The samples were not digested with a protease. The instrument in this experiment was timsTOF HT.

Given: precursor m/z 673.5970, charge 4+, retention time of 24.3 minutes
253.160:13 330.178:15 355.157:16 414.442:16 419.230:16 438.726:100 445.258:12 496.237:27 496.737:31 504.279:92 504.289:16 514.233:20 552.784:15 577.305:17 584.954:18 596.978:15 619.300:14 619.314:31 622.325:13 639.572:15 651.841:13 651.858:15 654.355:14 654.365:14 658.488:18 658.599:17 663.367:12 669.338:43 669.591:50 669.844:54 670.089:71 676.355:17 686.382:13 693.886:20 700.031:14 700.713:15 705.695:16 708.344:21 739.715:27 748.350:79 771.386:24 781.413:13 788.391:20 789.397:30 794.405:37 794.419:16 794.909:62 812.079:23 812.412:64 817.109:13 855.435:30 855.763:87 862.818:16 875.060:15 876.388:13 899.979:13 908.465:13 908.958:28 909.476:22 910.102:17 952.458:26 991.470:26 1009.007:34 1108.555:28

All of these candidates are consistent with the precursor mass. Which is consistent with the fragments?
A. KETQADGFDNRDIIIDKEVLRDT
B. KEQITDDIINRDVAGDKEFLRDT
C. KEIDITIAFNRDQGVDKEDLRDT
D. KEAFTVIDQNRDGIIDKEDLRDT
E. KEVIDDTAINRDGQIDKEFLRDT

Answer: D
The number of matched b and y ions is 2 for A, 2 for B, 8 for C, 16 for D and 3 for E.

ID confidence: secure
Fragment matches: 504.279 (y4), 619.300 (y5), 748.350 (y6), 438.726 (y7++), 991.470 (y8), 496.237 (y8++), 552.784 (y9++), 705.695 (y18+++), 1108.555 (y19++), 788.391 (y20+++), 812.079 (y21+++), 577.305 (b5), 676.355 (b6), 651.841 (b11++), 794.405 (b14++), 908.465 (b16++), 330.178 (b6-NH3++), 669.338 (parent-NH3++++), 419.230 (internal AFTV), 496.737 (y8++ 13C), 669.591 (parent-NH3++++ 13C), 669.844 (parent-NH3++++ 13C2), 670.089 (parent-NH3++++ 13C3), 794.909 (b14++ 13C), 812.412 (y21+++ 13C)